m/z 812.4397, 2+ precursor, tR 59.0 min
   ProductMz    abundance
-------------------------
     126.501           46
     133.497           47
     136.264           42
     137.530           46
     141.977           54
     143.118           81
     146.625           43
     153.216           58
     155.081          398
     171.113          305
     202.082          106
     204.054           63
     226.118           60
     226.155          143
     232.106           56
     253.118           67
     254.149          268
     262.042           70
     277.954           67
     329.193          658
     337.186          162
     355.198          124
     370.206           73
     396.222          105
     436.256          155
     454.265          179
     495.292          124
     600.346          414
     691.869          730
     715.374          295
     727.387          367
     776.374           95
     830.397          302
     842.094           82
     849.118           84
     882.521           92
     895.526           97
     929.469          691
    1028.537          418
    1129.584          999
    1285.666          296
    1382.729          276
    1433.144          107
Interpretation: VAAPGVTVVDDGTLPGR - confident, 99%
Formula: C70H118N20O24
Precursor error: +1.3 ppm
Explained intensity: 79%
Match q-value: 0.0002
Source protein: Metalloprotease TldD (THSYN_02765, A0A2K8U4L0)
Protein's organism: Candidatus Thiodictyon
Residues the ladder does not order: V1-A2, G12-L14, P15-R17
Annotated peaks: 143.118 [a(2)], 155.081 [int PG], 171.113 [b(2)], 226.118 [int APG], 254.149 [int PGV], 329.193 [y(3)], 355.198 [int PGVT], 396.222 [b(5)], 454.265 [int PGVTV], 495.292 [b(6)], 600.346 [y(6)], 691.869 [y(14)^2], 715.374 [y(7)], 727.387 [y(15)^2], 830.397 [y(8)], 929.469 [y(9)], 1028.537 [y(10)], 1129.584 [y(11)], 1285.666 [y(13)], 1382.729 [y(14)]

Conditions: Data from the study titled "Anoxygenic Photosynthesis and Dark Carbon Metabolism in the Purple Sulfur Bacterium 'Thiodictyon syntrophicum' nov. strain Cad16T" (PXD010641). The material is from Candidatus Thiodictyon syntrophicum str. Cad16. Conditions of this sample: strain: Cad16T; genome: GCA_002813775.1; material: cells from in situ dialysis bag culture; medium: autotrophic Pfennig's medium II; setting: Lake Cadagno chemocline, in situ. Digestion: trypsin. Fragmentation: HCD; instrument: Q Exactive.